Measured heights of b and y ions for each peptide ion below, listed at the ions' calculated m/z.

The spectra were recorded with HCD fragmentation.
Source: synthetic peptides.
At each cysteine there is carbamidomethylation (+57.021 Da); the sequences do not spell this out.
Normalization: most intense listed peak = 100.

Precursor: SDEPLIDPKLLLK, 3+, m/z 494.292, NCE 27
BEGIN PEAKS
(147.113,7%) y(1)
(203.066,44%) b(2)
(260.197,4%) y(2)
(332.109,11%) b(3)
(356.260,58%) y(6) 2+
(373.281,2%) y(3)
(413.773,5%) y(7) 2+
(470.315,6%) y(8) 2+
(486.365,4%) y(4)
(526.858,11%) y(9) 2+
(542.246,2%) b(5)
(575.384,100%) y(10) 2+
(614.460,2%) y(5)
(639.905,10%) y(11) 2+
(697.419,8%) y(12) 2+
(711.513,20%) y(6)
(826.540,11%) y(7)
(939.624,10%) y(8)
(1052.708,3%) y(9)
END PEAKS

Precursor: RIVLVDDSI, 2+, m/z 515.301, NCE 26
BEGIN PEAKS
(132.102,47%) y(1)
(219.134,45%) y(2)
(270.192,2%) b(2)
(291.210,4%) b(5) 2+
(334.161,3%) y(3)
(348.724,2%) b(6) 2+
(369.261,19%) b(3)
(406.237,3%) b(7) 2+
(449.188,5%) y(4)
(449.753,9%) b(8) 2+
(482.345,41%) b(4)
(548.256,2%) y(5)
(581.413,81%) b(5)
(661.340,2%) y(6)
(696.440,37%) b(6)
(811.467,100%) b(7)
(898.499,99%) b(8)
END PEAKS

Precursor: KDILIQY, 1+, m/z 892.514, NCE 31
BEGIN PEAKS
(182.081,4%) y(1)
(244.129,60%) b(2)
(310.140,16%) y(2)
(357.213,85%) b(3)
(423.224,7%) y(3)
(470.297,100%) b(4)
(536.308,4%) y(4)
(583.381,80%) b(5)
(649.392,3%) y(5)
(711.440,22%) b(6)
END PEAKS

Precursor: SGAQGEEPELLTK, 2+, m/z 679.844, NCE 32
BEGIN PEAKS
(145.061,45%) b(2)
(147.113,13%) y(1)
(216.098,56%) b(3)
(248.160,39%) y(2)
(344.156,20%) b(4)
(350.716,6%) y(6) 2+
(361.245,31%) y(3)
(401.178,6%) b(5)
(474.329,24%) y(4)
(530.221,4%) b(6)
(572.298,5%) y(10) 2+
(603.371,4%) y(5)
(659.263,5%) b(7)
(700.424,97%) y(6)
(829.467,30%) y(7)
(885.358,2%) b(9)
(958.509,19%) y(8)
(1015.531,100%) y(9)
(1143.589,6%) y(10)
END PEAKS

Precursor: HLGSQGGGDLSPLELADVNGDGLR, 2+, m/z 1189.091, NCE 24
BEGIN PEAKS
(175.119,13%) y(1)
(251.150,47%) b(2)
(308.172,5%) b(3)
(345.224,100%) y(3)
(395.204,7%) b(4)
(517.273,13%) y(5)
(523.262,14%) b(5)
(580.284,5%) b(6)
(631.316,21%) y(6)
(637.305,3%) b(7)
(694.327,6%) b(8)
(730.384,56%) y(7)
(731.370,12%) b(15) 2+
(809.354,63%) b(9)
(845.411,21%) y(8)
(916.448,18%) y(9)
(922.438,24%) b(10)
(1009.470,41%) b(11)
(1029.532,26%) y(10)
(1064.019,31%) y(22) 2+
(1120.561,20%) y(23) 2+
(1158.575,11%) y(11)
(1219.607,10%) b(13)
(1348.649,16%) b(14)
(1368.712,49%) y(13)
(1455.744,18%) y(14)
(1461.733,12%) b(15)
(1532.770,13%) b(16)
(1568.828,31%) y(15)
(1647.797,29%) b(17)
(1683.855,5%) y(16)
(1740.876,3%) y(17)
(1746.866,8%) b(18)
(1797.898,3%) y(18)
(1854.919,12%) y(19)
(1860.909,3%) b(19)
END PEAKS

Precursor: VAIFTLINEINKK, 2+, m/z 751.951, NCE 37
BEGIN PEAKS
(147.113,18%) y(1)
(171.113,100%) b(2)
(275.208,16%) y(2)
(284.197,60%) b(3)
(389.251,53%) y(3)
(429.756,3%) y(7) 2+
(431.265,4%) b(4)
(486.298,9%) y(8) 2+
(502.335,33%) y(4)
(532.313,9%) b(5)
(536.822,7%) y(9) 2+
(610.356,11%) y(10) 2+
(631.377,18%) y(5)
(645.397,4%) b(6)
(666.898,4%) y(11) 2+
(702.417,1%) y(12) 2+
(745.420,65%) y(6)
(858.504,66%) y(7)
(971.588,40%) y(8)
(1072.636,59%) y(9)
(1219.704,44%) y(10)
(1332.789,6%) y(11)
(1403.826,3%) y(12)
END PEAKS

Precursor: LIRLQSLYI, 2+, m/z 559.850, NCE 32
BEGIN PEAKS
(132.102,25%) y(1)
(295.165,47%) y(2)
(356.229,6%) b(6) 2+
(383.277,5%) b(3)
(624.419,12%) b(5)
(711.451,42%) b(6)
(824.535,100%) b(7)
(892.525,5%) y(7)
(987.599,45%) b(8)
END PEAKS

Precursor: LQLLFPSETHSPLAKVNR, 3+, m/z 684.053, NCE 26
BEGIN PEAKS
(175.119,3%) y(1)
(242.150,56%) b(2)
(355.234,32%) b(3)
(468.318,8%) b(4)
(561.823,3%) y(10) 2+
(615.386,5%) b(5)
(626.344,1%) y(11) 2+
(669.860,4%) y(12) 2+
(718.386,100%) y(13) 2+
(791.920,75%) y(14) 2+
(797.499,8%) y(7)
(848.462,50%) y(15) 2+
(884.531,5%) y(8)
(905.005,96%) y(16) 2+
(969.034,1%) y(17) 2+
(1021.590,3%) y(9)
(1122.638,1%) y(10)
(1338.712,1%) y(12)
(1435.765,1%) y(13)
END PEAKS

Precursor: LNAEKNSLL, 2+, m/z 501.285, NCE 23
BEGIN PEAKS
(132.102,45%) y(1)
(228.134,64%) b(2)
(245.186,8%) y(2)
(299.171,14%) b(3)
(332.218,1%) y(3)
(379.196,13%) b(7) 2+
(387.721,3%) y(7) 2+
(428.214,7%) b(4)
(435.738,20%) b(8) 2+
(444.743,7%) y(8) 2+
(574.356,15%) y(5)
(670.352,4%) b(6)
(703.398,24%) y(6)
(757.384,44%) b(7)
(774.436,100%) y(7)
(870.468,46%) b(8)
(888.479,33%) y(8)
END PEAKS